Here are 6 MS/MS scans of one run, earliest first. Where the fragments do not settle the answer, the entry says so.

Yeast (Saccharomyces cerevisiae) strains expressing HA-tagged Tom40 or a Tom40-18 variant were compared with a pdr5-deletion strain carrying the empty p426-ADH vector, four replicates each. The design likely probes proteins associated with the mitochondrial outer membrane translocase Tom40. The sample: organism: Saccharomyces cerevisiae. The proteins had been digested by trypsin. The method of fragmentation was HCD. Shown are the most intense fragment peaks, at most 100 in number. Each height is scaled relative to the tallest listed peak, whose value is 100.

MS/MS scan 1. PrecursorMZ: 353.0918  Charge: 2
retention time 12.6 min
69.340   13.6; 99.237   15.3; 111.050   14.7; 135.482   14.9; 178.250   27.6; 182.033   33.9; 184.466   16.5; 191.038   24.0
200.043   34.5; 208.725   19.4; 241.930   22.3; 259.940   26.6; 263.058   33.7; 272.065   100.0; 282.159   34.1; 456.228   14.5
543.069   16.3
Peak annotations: nothing assigned
Hits: unidentified

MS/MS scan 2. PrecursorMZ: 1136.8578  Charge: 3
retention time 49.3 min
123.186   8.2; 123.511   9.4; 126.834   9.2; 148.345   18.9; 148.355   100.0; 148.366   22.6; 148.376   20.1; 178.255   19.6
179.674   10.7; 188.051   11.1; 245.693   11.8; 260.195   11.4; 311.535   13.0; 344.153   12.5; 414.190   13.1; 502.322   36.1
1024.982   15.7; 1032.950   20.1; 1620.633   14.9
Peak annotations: nothing assigned
Hits: no confident match

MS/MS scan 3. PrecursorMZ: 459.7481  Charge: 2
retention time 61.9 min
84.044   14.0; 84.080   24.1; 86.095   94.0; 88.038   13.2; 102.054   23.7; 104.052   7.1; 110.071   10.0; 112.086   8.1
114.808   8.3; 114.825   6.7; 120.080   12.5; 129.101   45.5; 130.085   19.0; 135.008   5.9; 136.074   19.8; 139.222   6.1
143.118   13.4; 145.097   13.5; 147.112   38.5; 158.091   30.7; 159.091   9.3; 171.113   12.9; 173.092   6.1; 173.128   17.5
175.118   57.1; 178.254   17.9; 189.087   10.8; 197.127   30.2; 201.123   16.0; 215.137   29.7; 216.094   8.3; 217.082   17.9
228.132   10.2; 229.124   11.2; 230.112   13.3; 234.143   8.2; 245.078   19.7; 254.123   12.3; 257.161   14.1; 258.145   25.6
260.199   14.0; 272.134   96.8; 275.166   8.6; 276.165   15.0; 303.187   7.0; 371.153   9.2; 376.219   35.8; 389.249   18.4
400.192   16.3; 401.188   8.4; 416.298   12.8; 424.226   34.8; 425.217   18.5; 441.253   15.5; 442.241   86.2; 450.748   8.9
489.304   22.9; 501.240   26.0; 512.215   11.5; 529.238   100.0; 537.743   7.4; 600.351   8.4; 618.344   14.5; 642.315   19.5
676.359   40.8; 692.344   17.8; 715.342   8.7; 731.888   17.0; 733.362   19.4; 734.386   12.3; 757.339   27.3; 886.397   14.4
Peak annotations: y_1 +K 147.112, y_2 +Q 275.166, y_3 +T 376.219, y_4 +L 489.304, y_6 +ED 733.362, y_1-H2O 129.101, y_1-NH3 130.085, y_2-NH3 258.145, y_6-H2O 715.342, parent-H2O++ 450.748, E-H2O immonium 84.044, K-NH3 immonium 84.080, L/I immonium 86.095, D immonium 88.038, E immonium 102.054
Hits:
1) KGEDLTQK - likely

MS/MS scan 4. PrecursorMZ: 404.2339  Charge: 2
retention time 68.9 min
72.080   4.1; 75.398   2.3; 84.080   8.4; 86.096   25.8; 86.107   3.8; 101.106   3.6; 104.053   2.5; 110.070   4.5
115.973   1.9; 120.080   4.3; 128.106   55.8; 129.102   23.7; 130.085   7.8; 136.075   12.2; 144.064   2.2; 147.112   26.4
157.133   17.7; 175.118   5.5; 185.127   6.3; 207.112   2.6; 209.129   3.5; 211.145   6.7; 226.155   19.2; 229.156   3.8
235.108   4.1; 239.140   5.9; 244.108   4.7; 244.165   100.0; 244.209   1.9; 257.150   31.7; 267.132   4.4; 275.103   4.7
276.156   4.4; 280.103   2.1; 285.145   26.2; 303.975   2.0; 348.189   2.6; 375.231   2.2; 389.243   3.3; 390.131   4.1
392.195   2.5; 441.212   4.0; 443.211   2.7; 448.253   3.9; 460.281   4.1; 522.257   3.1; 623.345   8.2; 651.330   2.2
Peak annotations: y_1 +K 147.112, y_2 +E 276.156, y_3 +L 389.243, y_4 +A 460.281, y_5 +Y 623.345, b_2 +AL 185.127, b_3 +Y 348.189, y_1-H2O 129.102, y_1-NH3 130.085, a_2 157.133, K-NH3 immonium 84.080, L/I immonium 86.096, K immonium 101.106, Y immonium 136.075
Hits:
1) ALYALEK - likely

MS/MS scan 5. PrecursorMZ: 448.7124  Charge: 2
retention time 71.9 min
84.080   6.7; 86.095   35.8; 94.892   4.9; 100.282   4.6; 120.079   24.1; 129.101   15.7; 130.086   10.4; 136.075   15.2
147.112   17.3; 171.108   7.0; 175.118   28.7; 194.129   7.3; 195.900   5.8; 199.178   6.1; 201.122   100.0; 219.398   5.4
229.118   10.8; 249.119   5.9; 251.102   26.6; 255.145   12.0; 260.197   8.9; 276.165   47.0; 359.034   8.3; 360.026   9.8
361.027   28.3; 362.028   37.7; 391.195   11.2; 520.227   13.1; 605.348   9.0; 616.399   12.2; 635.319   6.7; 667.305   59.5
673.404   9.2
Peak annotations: nothing assigned
Hits: no peptide assigned

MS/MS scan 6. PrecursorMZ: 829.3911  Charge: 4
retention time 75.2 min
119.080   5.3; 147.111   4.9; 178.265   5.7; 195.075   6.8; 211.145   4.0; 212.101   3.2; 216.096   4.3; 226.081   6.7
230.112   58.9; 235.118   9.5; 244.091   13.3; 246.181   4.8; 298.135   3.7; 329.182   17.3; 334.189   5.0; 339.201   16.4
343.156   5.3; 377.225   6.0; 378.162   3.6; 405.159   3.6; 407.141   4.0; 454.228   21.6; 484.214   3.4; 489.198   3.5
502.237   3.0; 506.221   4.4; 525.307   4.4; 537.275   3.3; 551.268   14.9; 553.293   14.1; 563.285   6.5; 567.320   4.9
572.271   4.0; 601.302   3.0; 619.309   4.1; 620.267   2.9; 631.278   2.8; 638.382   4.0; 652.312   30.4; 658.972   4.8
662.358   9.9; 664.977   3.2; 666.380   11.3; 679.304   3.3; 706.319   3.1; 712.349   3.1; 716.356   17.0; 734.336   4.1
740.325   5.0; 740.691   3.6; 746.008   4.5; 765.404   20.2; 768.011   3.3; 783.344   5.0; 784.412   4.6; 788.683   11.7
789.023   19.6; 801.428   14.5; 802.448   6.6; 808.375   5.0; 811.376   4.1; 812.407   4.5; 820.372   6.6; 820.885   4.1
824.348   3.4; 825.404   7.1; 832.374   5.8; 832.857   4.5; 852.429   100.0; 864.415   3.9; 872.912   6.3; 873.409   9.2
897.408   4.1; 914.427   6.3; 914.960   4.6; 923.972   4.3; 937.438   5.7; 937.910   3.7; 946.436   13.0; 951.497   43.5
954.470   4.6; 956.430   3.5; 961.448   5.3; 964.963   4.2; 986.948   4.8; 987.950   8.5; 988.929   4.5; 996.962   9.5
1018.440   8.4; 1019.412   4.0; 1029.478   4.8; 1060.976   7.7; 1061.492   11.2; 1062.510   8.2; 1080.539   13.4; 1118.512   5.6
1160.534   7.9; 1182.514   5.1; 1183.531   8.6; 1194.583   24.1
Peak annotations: y_1 +K 147.111, y_2 +V 246.181, y_3 +M 377.225, y_4 +C[+71.0371] 551.268, y_5 +T 652.312, y_6 +I 765.404, y_7 +S 852.429, y_8 +V 951.497, y_9 +E 1080.539, y_10 +N 1194.583, y_12++ +TQ 712.349, y_17++ 1029.478, b_2 +TQ 230.112, b_3 +V 329.182, b_5 +PH 563.285, b_6 +V 662.358, b_10 1160.534, b_15++ 872.912, b_16++ +M[+15.9949] 946.436, b_16+++ 631.278, b_17++ +T 996.962, b_17+++ 664.977, b_18++ +Q 1060.976, b_20++ +NE 1182.514, b_20+++ 788.683, b_2-H2O 212.101, b_15-NH3++ 864.415, b_16-H2O++ 937.438, b_16-NH3++ 937.910, b_17-H2O++ 987.950, internal-NE-CO 216.096, internal-NE-H2O 226.081, internal-PH 235.118, internal-NE 244.091, internal-VPH 334.189, internal-C[+71.0371]MV 405.159, internal-TC[+71.0371]M 407.141, b_20+++ isotope 789.023, b_15++ isotope 873.409
Hits:
1) TQVPHVYTM[+15.9949]SPTKEEM[+15.9949]TQNEVSITC[+71.0371]MVK - probable